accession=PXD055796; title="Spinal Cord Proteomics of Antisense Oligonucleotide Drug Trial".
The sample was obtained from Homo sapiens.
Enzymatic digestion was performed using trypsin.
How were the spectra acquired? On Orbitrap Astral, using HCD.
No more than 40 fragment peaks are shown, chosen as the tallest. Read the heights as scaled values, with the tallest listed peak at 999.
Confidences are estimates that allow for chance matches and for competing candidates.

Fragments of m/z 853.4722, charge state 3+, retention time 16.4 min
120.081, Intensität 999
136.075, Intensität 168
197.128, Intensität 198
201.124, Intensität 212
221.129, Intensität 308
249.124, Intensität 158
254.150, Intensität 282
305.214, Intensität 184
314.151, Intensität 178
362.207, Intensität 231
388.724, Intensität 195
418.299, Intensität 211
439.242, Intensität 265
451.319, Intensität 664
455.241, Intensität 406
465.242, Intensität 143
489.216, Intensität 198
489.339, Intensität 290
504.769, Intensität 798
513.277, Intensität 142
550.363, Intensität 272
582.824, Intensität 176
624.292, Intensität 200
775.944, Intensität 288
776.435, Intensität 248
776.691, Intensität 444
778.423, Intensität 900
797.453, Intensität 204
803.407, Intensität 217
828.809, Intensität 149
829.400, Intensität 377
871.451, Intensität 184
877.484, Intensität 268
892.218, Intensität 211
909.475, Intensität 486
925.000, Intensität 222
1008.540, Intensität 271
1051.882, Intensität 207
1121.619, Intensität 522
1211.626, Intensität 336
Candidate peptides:
1) [+304.2071]-TGSDLMVLLLLGDESMQK[+304.2071] - probable, 90%
Mods: a TMTpro tag on the N-terminus and a TMTpro tag on K18
Molecular formula: C99[13C]14H194N22[15N]4O35S2
Calculated monoisotopic mass: 2557.3992 Da
Precursor mass error: -1.7 ppm
Bond coverage: 7 of 17
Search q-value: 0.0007
Taxon: Homo sapiens
Precursor neutral mass: 2557.395 Da
What each peak is: 305.214: intact tag, 451.319: y(1), 455.241: y(5)-NH3^2, 775.944: y(11)^2, 778.423: b(5), 797.453: y(4), 909.475: b(6), 1008.540: b(7), 1121.619: b(8), 1211.626: y(8)